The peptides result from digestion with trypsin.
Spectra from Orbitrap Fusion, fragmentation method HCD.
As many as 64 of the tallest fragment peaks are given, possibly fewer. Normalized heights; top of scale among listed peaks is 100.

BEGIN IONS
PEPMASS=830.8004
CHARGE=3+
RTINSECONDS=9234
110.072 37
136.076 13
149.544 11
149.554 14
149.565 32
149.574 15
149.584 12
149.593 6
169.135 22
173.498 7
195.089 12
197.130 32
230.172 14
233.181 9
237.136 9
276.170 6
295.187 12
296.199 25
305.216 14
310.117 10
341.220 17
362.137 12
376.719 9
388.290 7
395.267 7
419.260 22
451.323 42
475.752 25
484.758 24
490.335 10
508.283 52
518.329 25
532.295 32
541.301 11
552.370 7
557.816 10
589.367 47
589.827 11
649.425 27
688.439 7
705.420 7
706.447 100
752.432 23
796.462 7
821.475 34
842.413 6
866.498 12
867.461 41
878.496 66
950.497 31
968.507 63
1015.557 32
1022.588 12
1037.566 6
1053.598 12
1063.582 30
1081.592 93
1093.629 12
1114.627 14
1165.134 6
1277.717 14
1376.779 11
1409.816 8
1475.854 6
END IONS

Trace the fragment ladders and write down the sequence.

Precursor (3+) at m/z 830.8004: neutral mass 2489.379 Da.

Start at 19.018 (water plus a proton) and follow the y series from the C-terminus:
y1 451.323: +432.305 = K(+304.21)
y2 552.370: +101.047 = T
y3 649.425: +97.055 = P
y4 706.447: +57.022 = G
y5 821.475: +115.028 = perhaps D
y6 878.496: +57.021 = G
y7 1015.557: +137.061 = H
y8 1114.627: +99.070 = V
y 1409.816: +295.189 = a stretch that the mass alone does not identify
Last y ion to whole peptide (MH+): 1080.57 = a stretch that the mass alone does not identify

b series (read from the N-terminus; start 1.007, a proton):
b1 419.260: +418.253 = N with the terminal +304.21
b2 518.329: +99.069 = V
b3 589.367: +71.038 = A
b4 752.432: +163.065 = Y
b5 867.461: +115.029 = D
b6 968.507: +101.046 = T
b7 1081.592: +113.085 = L/I
b9 1277.717: +196.125 = perhaps P + V (order unknown)
b10 1376.779: +99.062 = V
b11 1475.854: +99.075 = V

Result: (tmtpro)-NVAYDTL[gap 196.125]VVHG[gap 115.028]GPTK(tmtpro), incomplete where a mass is shown. L = Leu or Ile.

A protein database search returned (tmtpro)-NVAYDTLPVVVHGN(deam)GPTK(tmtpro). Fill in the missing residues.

- PV: calculated 196.121, observed 196.125
- N(deam): calculated 115.027, observed 115.028
The whole peptide comes to 2489.378 Da, against 2489.379 measured.

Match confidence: 0.99
Peak annotations: y1 +K(tmtpro) 451.323, y2 +T 552.370, y3 +P 649.425, y4 +G 706.447, y5 +N(deam) 821.475, y6 +G 878.496, y7 +H 1015.557, y7^2 508.283, y8 +V 1114.627, y8^2 557.816, y11 +PVV 1409.816, b1 +(tmtpro)-N 419.260, b2 +V 518.329, b3 +A 589.367, b4 +Y 752.432, b5 +D 867.461, b6 +T 968.507, b7 +L 1081.592, b9 +PV 1277.717, b10 +V 1376.779, b11 +V 1475.854, y4-H2O 688.439, b6-H2O 950.497, b7-H2O 1063.582, a2 490.335, a7 1053.598, internal PV-CO 169.135, internal HG 195.089, internal PV 197.130, internal VH 237.136, internal PVV 296.199, internal HGN(deam) 310.117, internal PVVV 395.267, imm. H 110.072, imm. Y 136.076, intact tag 305.216